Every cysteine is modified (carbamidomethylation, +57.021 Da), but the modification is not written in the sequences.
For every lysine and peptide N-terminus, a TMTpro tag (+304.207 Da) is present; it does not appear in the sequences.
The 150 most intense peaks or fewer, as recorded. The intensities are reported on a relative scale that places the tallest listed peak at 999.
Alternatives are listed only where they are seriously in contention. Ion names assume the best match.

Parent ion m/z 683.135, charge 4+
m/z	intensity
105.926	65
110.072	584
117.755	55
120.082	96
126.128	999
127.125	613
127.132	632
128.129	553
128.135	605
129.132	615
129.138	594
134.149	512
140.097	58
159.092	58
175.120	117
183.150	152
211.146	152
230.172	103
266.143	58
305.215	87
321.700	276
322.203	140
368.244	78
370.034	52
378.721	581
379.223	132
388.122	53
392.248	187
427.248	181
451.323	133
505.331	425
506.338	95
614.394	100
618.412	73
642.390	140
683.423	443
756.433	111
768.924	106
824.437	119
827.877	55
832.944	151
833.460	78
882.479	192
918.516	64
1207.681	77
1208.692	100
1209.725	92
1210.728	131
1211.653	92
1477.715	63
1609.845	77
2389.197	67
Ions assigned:
mz,ion
175.120,y_1
368.244,y_3^2
1207.681,y_7
768.924,y_10^2
832.944,y_11^2
882.479,y_12^2
392.248,b_1
505.331,b_2
642.390,b_3
321.700,b_3^2
756.433,b_4
378.721,b_4^2
427.248,b_5^2
824.437,y_11-NH3^2
614.394,a_3
183.150,internal PI-CO
211.146,internal PI
110.072,immonium H
305.215,whole tag
126.128,reporter ion
127.125,reporter ion
127.132,reporter ion
128.129,reporter ion
128.135,reporter ion
129.132,reporter ion
129.138,reporter ion
134.149,reporter ion
322.203,b_3^2 M+1
379.223,b_4^2 M+1
506.338,b_2 M+1
1208.692,y_7 M+1
Interpretation: SLHNPIVQSLEDLEDQKR (confident, 99%)
Calculated monoisotopic mass: 2728.5005 Da; Explained intensity: 83%; Backbone bonds with an ion: 11 of 17; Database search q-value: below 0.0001; Observed mass: 2728.511 Da; Stretches of unproven order: S9-E11, D12-D15, Q16-K17

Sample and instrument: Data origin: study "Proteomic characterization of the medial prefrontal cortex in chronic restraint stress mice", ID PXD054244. The sample under study is from Mus musculus. Sample conditions: material: medial prefrontal cortex. Digestion was done with trypsin. Instrument = Orbitrap Fusion Lumos.